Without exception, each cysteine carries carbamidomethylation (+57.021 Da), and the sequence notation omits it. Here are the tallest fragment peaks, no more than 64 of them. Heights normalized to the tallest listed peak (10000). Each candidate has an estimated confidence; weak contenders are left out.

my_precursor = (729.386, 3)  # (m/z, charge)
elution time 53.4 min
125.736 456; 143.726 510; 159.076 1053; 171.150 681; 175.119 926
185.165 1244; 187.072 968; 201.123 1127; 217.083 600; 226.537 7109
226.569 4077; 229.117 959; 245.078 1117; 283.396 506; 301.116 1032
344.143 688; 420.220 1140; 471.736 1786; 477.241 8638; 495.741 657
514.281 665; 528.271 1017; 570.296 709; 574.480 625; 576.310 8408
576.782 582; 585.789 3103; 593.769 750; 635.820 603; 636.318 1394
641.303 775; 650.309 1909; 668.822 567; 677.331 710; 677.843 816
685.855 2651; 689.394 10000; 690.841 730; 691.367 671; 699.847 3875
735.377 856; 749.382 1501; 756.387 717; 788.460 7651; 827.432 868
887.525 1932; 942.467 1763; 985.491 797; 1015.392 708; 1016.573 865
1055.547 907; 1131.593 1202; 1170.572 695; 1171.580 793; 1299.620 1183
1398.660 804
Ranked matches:
* EDEDLRLAIELSLAEARSR (90%)
Modifications: none
Chemical formula: C91H156N28O34
Intensity explained: 11%
Cleavages seen: 5 of 18
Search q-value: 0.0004
Neutral mass: 2185.136 Da
Residues the ladder does not order: E1-D2, E3-A8, E10-L13, A14-S18
Fragment annotation:
| m/z | ion |
|---|---|
| 175.119 | y1 |
| 217.083 | a2 |
| 245.078 | b2 |
| 471.736 | b8²⁺ |
| 528.271 | b9²⁺ |
| 749.382 | b13²⁺ |
| 942.467 | b8 |
| 1055.547 | b9 |
| 1131.593 | y10 |

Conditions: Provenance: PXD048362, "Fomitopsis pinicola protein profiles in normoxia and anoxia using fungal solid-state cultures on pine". The material is from Fomitopsis pinicola. Proteolysis: trypsin. Source instrument: Orbitrap Exploris 480.